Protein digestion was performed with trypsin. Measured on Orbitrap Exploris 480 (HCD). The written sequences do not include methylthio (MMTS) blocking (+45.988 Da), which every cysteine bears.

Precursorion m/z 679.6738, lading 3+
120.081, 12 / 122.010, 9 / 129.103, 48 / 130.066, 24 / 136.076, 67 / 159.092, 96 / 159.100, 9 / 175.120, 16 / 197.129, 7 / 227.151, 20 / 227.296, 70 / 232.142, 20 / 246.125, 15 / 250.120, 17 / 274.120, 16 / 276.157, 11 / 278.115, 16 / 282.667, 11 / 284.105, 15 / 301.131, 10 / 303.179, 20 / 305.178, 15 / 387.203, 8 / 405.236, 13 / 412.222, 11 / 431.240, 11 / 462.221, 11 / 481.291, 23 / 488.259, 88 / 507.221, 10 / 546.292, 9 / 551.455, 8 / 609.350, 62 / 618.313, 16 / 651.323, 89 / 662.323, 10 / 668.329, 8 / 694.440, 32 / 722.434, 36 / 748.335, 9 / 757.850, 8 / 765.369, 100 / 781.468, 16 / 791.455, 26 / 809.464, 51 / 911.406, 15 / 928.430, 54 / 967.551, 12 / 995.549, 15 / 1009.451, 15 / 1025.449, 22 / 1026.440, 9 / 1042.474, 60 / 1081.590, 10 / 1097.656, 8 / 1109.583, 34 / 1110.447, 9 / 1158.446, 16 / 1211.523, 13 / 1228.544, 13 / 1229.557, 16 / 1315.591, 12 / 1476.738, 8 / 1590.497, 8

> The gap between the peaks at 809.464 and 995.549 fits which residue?
Gap: 186.085 | Match: tryptophan (W) | Residue mass: 186.079

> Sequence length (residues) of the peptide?
Its length is 18 residues.

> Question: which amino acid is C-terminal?
R, that is, arginine.

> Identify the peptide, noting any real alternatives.
GRGPIQLSWNYNYGQAGR (very high)

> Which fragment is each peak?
{"136.076": "imm(Y)", "159.092": "imm(W)", "175.120": "y1", "232.142": "y2", "246.125": "internal SW-CO", "250.120": "internal NY-CO", "274.120": "internal SW", "278.115": "internal NY", "301.131": "internal WN", "303.179": "y3", "305.178": "b6²⁺", "387.203": "internal LSW", "405.236": "b8²⁺", "431.240": "y4", "481.291": "b5", "488.259": "y5", "546.292": "b10-H2O²⁺", "609.350": "b6", "651.323": "y6", "694.440": "a7", "722.434": "b7", "748.335": "y7-NH3", "765.369": "y7", "781.468": "a8", "791.455": "b8-H2O", "809.464": "b8", "911.406": "y8-NH3", "928.430": "y8", "967.551": "a9", "995.549": "b9", "1025.449": "y9-NH3", "1042.474": "y9", "1081.590": "a10", "1109.583": "b10", "1211.523": "y10-NH3", "1315.591": "y11"}

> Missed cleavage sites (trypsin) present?
Number missed: 1, directly after R2.